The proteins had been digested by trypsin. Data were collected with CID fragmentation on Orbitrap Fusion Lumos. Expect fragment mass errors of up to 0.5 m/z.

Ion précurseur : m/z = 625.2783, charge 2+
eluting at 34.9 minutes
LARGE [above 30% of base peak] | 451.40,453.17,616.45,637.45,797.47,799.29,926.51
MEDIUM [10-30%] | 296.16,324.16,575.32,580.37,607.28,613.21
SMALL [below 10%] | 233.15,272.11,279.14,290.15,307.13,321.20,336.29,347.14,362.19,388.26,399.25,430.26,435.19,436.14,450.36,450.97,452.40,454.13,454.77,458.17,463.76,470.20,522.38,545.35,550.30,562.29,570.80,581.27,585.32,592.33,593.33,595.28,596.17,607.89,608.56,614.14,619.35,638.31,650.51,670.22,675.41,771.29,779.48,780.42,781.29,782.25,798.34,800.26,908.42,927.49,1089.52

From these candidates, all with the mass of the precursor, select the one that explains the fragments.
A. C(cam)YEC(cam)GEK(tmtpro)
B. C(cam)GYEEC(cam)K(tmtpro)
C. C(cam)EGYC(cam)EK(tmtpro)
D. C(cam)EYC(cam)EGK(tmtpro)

C(cam)YEC(cam)GEK(tmtpro), labeled A. Per candidate, the matched b and y ions number 14 for A, 5 for B, 9 for C and 10 for D.

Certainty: high, 99%
What each peak is: 296.16: a2; 324.16: b2; 399.25: y4++; 435.19: b3-H2O; 451.40: y1; 452.40: y1 isotope; 453.17: b3; 454.13: b3 isotope; 463.76: y5++; 545.35: y6++; 580.37: y2; 581.27: y2 isotope; 595.28: b4-H2O; 613.21: b4; 614.14: b4 isotope; 616.45: p-H2O++; 619.35: y3-H2O; 637.45: y3; 638.31: y3 isotope; 670.22: b5; 771.29: a6; 779.48: y4-H2O; 781.29: b6-H2O; 782.25: b6-H2O isotope; 797.47: y4; 798.34: y4 isotope; 799.29: b6; 800.26: b6 isotope; 908.42: y5-H2O; 926.51: y5; 927.49: y5 isotope; 1089.52: y6